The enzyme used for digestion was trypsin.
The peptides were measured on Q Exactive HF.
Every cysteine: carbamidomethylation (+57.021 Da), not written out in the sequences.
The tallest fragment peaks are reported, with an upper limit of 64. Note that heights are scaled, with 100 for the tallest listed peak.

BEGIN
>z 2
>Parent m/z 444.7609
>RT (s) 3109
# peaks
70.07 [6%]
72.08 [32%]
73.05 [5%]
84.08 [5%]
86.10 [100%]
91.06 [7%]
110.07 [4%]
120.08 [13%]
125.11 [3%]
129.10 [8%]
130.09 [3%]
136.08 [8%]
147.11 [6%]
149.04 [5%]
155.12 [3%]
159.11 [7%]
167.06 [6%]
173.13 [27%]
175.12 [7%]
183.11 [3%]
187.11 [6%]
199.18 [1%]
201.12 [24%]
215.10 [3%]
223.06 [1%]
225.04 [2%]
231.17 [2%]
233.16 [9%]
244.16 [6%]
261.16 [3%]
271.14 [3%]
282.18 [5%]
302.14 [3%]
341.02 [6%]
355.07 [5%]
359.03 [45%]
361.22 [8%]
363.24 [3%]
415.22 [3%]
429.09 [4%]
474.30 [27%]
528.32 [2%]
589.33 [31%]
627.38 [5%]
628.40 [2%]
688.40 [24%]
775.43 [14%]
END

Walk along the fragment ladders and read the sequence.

The neutral mass is 887.507 Da for the 2+ precursor at m/z 444.7609.

Beginning at water plus a proton (19.018), read the y ions from the C-terminus:
y1 175.12: +156.10 = R
y3 361.22: +186.10 = a gap, perhaps S + V
y4 474.30: +113.08 = L/I
y5 589.33: +115.03 = D
y6 688.40: +99.07 = V
y7 775.43: +87.03 = S
From the final y ion to the full peptide (MH+): 113.08 = L/I

b ions read from the N-terminal end; the starting point is a proton (1.007):
b2 201.12: +200.11 = a gap, perhaps L/I + S, or T + V
b4 415.22: +214.10 = a gap, perhaps D + V

These steps get as far as LSVDL<gap 186.10>R, leaving the gaps open. Read L as L or I.

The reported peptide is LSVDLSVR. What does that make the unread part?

- SV: calculated 186.100, observed 186.10
Whole peptide: calculated 887.508 Da, measured 887.507.

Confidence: 0.99
Explained peaks: imm V (72.08), imm L/I (86.10), internal-SV-CO (159.11), a2 (173.13), y1 (175.12), b2-H2O (183.11), internal-SV (187.11), b2 (201.12), internal-VD (215.10), b3-H2O (282.18), internal-SVD (302.14), y3 (361.22), b4 (415.22), y4 (474.30), y5 (589.33), y6 (688.40), y7 (775.43)